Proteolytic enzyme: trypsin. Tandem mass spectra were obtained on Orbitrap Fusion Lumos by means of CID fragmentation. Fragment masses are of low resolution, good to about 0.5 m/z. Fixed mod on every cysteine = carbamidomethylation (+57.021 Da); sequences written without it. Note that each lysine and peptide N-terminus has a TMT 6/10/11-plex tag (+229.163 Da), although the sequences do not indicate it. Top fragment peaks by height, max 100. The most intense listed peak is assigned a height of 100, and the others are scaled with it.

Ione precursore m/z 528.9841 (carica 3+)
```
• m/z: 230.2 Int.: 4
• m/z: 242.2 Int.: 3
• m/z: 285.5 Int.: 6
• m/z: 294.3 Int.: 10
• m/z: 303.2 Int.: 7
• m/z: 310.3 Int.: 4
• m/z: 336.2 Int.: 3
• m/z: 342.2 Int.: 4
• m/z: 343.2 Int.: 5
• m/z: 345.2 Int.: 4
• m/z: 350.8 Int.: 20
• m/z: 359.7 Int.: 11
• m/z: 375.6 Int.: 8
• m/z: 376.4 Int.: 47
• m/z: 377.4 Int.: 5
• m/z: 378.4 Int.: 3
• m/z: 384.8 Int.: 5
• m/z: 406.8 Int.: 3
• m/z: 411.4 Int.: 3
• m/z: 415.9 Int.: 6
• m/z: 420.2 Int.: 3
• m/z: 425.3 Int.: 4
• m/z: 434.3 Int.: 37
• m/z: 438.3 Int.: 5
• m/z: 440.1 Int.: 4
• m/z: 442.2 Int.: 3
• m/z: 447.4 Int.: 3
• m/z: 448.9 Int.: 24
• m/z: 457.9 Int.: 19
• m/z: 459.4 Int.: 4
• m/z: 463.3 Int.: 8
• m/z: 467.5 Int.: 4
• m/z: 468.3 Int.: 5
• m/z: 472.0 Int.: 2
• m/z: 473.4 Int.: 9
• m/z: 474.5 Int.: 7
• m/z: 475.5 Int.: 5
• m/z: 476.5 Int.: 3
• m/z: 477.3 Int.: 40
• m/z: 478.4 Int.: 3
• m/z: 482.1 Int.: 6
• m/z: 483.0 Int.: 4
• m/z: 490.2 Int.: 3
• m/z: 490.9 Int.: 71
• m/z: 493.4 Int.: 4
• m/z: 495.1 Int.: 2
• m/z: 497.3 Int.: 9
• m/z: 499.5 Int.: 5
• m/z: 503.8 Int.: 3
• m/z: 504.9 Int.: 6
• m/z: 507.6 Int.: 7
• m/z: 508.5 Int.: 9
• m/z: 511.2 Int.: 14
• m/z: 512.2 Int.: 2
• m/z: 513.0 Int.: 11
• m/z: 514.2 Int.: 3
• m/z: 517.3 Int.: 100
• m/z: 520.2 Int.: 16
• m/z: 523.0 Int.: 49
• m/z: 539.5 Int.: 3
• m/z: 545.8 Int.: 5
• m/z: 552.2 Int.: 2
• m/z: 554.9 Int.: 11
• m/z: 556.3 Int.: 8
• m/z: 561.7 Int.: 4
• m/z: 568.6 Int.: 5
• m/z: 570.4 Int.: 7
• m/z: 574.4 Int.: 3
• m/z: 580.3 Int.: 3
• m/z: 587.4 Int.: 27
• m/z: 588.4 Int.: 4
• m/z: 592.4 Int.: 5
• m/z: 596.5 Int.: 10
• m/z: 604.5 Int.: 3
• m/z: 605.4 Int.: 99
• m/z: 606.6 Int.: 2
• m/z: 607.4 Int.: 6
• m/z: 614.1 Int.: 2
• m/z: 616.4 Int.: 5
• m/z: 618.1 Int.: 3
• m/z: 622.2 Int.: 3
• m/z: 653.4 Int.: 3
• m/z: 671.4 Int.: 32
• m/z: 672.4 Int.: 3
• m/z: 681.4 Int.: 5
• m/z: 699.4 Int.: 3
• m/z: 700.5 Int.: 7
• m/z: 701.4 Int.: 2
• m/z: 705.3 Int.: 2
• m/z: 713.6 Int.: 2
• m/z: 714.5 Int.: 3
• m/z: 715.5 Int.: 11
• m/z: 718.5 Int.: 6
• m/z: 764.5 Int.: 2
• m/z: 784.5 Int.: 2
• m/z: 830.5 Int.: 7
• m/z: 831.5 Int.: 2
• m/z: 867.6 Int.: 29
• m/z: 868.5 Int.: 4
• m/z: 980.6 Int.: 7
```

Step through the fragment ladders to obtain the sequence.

The precursor sits at m/z 528.9841 with charge 3+, so the neutral mass is 1583.930 Da.

With water plus a proton (19.018) as the starting point, the y ladder from the C-terminus reads:
y1 376.4: +357.4 = K(+229.16)
y2 477.3: +100.9 = T
y3 605.4: +128.1 = Q
y4 718.5: +113.1 = L/I
From the last y ion to the intact peptide (MH+): 866.4 = an unread stretch

We read the b series from the N-terminus, starting from a proton (1.007):
b1 345.2: +344.2 = D with the terminal +229.16
b2 442.2: +97.0 = P
b3 570.4: +128.2 = Q
b4 671.4: +101.0 = T
b6 867.6: +196.2 = a gap, perhaps P + V
b7 980.6: +113.0 = L/I
From the end of the b ladder to the whole peptide (MH+, less water): 586.3 = an unread stretch

That gives DPQT{196.2}LQTK; these steps do not settle the rest. Each L may be isoleucine.

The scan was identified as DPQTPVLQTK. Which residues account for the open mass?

196.2 Da is PV, whose residues add up to 196.121.
The peptide's calculated mass is 1583.929 Da.

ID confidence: 0.99
Ion assignments:
ion	m/z
y1+	376.4
y2+	477.3
y3+	605.4
y4+	718.5
y4++	359.7
y6++	457.9
y7++	508.5
b1+	345.2
b2+	442.2
b3+	570.4
b4+	671.4
b6+	867.6
b6++	434.3
b7+	980.6
b7++	490.9
b8++	554.9
y2-H2O+	459.4
y3-H2O+	587.4
y4-H2O+	700.5
y6-H2O++	448.9
b4-H2O+	653.4
b9-H2O++	596.5
precursor-H2O+++	523.0
y1+ M+1	377.4
y2+ M+1	478.4
y3+ M+1	606.6
b4+ M+1	672.4
y4-H2O+ M+1	701.4
b6+ M+1	868.5